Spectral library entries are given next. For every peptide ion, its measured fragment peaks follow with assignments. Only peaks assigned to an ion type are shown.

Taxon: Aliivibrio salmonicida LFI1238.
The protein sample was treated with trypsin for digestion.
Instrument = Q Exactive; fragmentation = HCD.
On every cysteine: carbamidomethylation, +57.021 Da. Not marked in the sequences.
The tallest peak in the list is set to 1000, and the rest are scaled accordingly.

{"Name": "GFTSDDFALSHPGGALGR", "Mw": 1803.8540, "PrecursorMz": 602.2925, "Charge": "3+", "productMz": [155.081,161.092,171.076,175.119,177.102,189.087,197.103,201.123,203.066,205.097,219.113,225.098,232.140,235.108,263.102,283.140,288.134,306.145,314.182,318.093,334.139,338.182,345.224,375.167,378.129,382.711,419.138,426.228,449.166,473.283,482.769,518.288,530.304,591.823,627.357,649.334,706.848,750.366,764.415,800.889,834.419,851.447,964.540,1035.568], "RelativeIntensity": [29,62,60,117,707,52,37,29,29,225,34,83,34,37,46,49,34,77,106,70,52,27,30,34,48,65,36,32,57,28,68,99,105,87,1000,64,88,73,156,61,31,268,108,73], "ion": ["int PG","int TS-CO","int TS-H2O","y1","a2","int TS","int SH-CO","int LS","int SD","b2","int FA","int SH","y2","int DF-CO","int DF","int PGGA","b3-H2O","b3","y7²⁺","int SDD","int DFA","int LSH","y3","b4-H2O","int DDF","y8²⁺","int TSDD","y9²⁺","int DDFA","y5","y10²⁺","y11²⁺","y6","y12²⁺","y7","y13²⁺","y14²⁺","y15²⁺","y8","y16²⁺","y9-NH3","y9","y10","y11"]}
Confidence in the match: almost certain, 99%